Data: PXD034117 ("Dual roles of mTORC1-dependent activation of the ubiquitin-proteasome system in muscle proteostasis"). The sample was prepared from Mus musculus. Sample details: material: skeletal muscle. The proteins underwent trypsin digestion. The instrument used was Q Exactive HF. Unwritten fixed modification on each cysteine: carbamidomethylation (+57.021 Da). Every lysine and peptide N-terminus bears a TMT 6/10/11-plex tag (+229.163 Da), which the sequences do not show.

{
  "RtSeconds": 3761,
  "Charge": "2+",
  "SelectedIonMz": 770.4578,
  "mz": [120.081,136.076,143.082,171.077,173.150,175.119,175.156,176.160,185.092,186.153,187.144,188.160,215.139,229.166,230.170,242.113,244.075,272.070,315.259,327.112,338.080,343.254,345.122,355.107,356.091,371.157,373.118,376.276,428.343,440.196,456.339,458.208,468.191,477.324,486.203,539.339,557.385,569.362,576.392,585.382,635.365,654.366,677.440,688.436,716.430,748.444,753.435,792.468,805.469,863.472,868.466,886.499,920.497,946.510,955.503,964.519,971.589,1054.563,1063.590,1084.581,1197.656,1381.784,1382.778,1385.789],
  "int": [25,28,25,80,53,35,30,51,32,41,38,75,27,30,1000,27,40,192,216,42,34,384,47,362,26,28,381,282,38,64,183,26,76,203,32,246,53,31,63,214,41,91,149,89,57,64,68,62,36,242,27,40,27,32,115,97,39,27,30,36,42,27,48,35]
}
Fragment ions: {"136.08": "imm(Y)", "230.17": "cleaved tag", "315.26": "a_1+", "343.25": "b_1+", "376.28": "y_1+", "428.34": "a_2+", "456.34": "b_2+", "477.32": "y_2+", "557.39": "a_3+", "576.39": "y_3+", "585.38": "b_3+", "677.44": "y_4+", "748.44": "b_4+", "792.47": "y_5+", "863.47": "b_5+", "946.51": "b_6-H2O+", "964.52": "b_6+", "1063.59": "b_7+", "1084.58": "y_7+", "1197.66": "y_8+"}
Sequence: LLEYDTVTK
Match confidence: 99%
Lower-ranked matches: none
Modifications: only the fixed ones; Calculated mass: 1538.8962 Da; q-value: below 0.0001; Protein: Adipocyte plasma membrane-associated protein (Apmap, Q9D7N9); Position in protein: 238-246; Species: Mus musculus